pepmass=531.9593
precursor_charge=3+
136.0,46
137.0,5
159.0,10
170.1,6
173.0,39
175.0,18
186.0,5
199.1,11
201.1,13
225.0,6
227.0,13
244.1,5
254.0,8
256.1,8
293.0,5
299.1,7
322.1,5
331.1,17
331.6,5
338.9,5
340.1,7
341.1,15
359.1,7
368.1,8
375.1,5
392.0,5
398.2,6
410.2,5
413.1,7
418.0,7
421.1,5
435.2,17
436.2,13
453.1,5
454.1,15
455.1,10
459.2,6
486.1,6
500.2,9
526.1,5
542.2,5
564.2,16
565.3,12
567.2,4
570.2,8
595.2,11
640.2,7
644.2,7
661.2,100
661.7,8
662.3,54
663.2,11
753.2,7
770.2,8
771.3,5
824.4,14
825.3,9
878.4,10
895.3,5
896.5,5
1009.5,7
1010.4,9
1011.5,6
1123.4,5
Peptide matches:
- SIASLINAYPEIFR (prob. 99%)
Calculated mass: 1592.8562 Da | Matched intensity: 52%
Peak annotations:
imm(Y)	136.0
a2	173.0
y1	175.0
b2	201.1
a3	244.1
b3-H2O	254.0
y2	322.1
a4 or y5++	331.1
b4-H2O or b7-H2O++	341.1
b4	359.1
y3	435.2
b5-H2O	454.1
y4	564.2
b6-H2O	567.2
y5	661.2
y11++	661.7
b8	770.2
b8 13C	771.3
y6	824.4
y6 13C	825.3
y7	895.3
y8	1009.5

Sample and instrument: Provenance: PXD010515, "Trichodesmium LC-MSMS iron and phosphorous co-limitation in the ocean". In terms of species, the sample is from Trichodesmium erythraeum IMS101. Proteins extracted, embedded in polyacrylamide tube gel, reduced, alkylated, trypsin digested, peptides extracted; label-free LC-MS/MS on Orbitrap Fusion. Sample details: strain: IMS101. Protease used: trypsin. MS used: Orbitrap Fusion. Low-resolution MS/MS; allow 0.5 m/z on fragment masses.